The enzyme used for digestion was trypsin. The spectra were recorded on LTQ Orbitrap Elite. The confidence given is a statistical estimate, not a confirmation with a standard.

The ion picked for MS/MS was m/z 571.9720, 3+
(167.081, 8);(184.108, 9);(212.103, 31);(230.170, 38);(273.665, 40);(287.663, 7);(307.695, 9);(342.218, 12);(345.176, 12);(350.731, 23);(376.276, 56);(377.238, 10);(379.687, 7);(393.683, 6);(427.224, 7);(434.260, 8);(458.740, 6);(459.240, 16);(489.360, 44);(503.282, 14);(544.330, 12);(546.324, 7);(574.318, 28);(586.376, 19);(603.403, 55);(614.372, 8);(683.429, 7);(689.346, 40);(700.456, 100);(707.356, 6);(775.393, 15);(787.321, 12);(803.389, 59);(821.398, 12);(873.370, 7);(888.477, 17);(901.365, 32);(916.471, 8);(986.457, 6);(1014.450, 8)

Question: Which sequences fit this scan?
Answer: [+229.1629]-FGS[+79.9663]ADNIPNLK[+229.1629]
Est. probability: 99%
Not ruled out: none

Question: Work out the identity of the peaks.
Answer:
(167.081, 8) unknown;(184.108, 9) internal PN-CO;(212.103, 31) internal PN;(230.170, 38) tag ion;(273.665, 40) unknown;(287.663, 7) unknown;(307.695, 9) unknown;(342.218, 12) y4-NH3 2+;(345.176, 12) unknown;(350.731, 23) y4 2+;(376.276, 56) y1;(377.238, 10) b1;(379.687, 7) unknown;(393.683, 6) unknown;(427.224, 7) unknown;(434.260, 8) b2;(458.740, 6) unknown;(459.240, 16) unknown;(489.360, 44) y2;(503.282, 14) b3-H3PO4;(544.330, 12) unknown;(546.324, 7) unknown;(574.318, 28) b4-H3PO4;(586.376, 19) y3-NH3;(603.403, 55) y3;(614.372, 8) unknown;(683.429, 7) y4-NH3;(689.346, 40) b5-H3PO4;(700.456, 100) y4;(707.356, 6) unknown;(775.393, 15) unknown;(787.321, 12) b5;(803.389, 59) b6-H3PO4;(821.398, 12) unknown;(873.370, 7) a6;(888.477, 17) unknown;(901.365, 32) b6;(916.471, 8) b7-H3PO4;(986.457, 6) a7;(1014.450, 8) b7